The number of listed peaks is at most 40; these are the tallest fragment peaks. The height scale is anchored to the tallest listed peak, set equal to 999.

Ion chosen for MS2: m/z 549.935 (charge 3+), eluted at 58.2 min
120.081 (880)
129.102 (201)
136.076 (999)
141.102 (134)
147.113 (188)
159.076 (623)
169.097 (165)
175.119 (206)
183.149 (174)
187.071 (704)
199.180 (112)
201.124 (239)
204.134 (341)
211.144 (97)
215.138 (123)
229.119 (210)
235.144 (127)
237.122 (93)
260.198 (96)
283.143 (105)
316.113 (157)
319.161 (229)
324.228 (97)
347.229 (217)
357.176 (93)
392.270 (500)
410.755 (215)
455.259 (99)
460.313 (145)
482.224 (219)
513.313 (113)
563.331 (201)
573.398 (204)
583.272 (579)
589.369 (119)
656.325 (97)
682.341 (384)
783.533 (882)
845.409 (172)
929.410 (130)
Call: VEIQDAFYVTYDGK (prob. 99%)
Mods: none; Monoisotopic mass: 1646.7828 Da; Backbone bonds with an ion: 9 of 13; Source protein: Vitellogenin (PSYICH_LOCUS4159, A0A9P0GA57); Position in protein: 1602-1615; Organism: Psylliodes chrysocephalus; Order not shown by the fragments: V1-E2, I3-A6
Fragment assignments: 120.081 F immonium, 129.102 y1-H2O, 136.076 Y immonium, 147.113 y1, 201.124 a2, 204.134 y2, 229.119 b2, 319.161 y3, 357.176 IQD internal, 482.224 y4, 583.272 y5, 656.325 b6, 682.341 y6, 845.409 y7
Probably mixed in: DAEPILISLK/2 at m/z 549.82, with 187.071 b2, 260.198 y2, 316.113 b3, 347.229 y3, 460.313 y4, 573.398 y5, 783.533 y7

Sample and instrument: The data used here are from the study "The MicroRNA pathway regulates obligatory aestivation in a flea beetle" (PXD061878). Source organism: Psylliodes chrysocephalus. Sample details: material: whole body, adult females (pool of 4). Protease for the digest: trypsin. Instrument used: Q Exactive. Fragmentation used: HCD.